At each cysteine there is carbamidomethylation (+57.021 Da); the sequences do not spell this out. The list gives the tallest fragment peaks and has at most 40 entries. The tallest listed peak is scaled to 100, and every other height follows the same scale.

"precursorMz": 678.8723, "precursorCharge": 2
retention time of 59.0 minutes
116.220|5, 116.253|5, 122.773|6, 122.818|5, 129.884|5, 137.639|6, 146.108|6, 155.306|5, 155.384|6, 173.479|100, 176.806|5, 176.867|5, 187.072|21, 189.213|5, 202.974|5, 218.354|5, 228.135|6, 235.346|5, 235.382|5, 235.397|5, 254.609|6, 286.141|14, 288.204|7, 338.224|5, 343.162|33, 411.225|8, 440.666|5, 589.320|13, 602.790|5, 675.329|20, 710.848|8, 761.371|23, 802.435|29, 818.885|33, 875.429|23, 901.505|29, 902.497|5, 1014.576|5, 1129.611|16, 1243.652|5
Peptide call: INDLVNVAIEEK (0.99)
Precursor mass error: +0.3 ppm; Matched intensity: 27%; Cleavages seen: 6 of 11; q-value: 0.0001; Protein match: Ferritin (DVU_1568, Q72BR6); Protein positions: 101-112; Species: Nitratidesulfovibrio vulgaris; Observed mass: 1355.730 Da; Stretches of unproven order: N6-V7, A8-K12
Fragment annotation: 228.135: b2+, 343.162: b3+, 589.320: y5+, 802.435: y7+, 901.505: y8+, 1014.576: y9+, 1129.611: y10+, 1243.652: y11+

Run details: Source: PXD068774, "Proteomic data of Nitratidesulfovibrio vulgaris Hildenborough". The sample was obtained from Nitratidesulfovibrio vulgaris str. Hildenborough. Experimental condition: strain: Hildenborough DSM 644; material: whole cell pellet; treatment: no sulfamethoxazole; dose: 0 µM; medium: hydrogen, acetate, sulfate; time: day 31, late stationary phase; extract: tryptic digest of crude extract. Proteins were cut into peptides with trypsin. How were the spectra acquired? On Orbitrap Fusion, using HCD.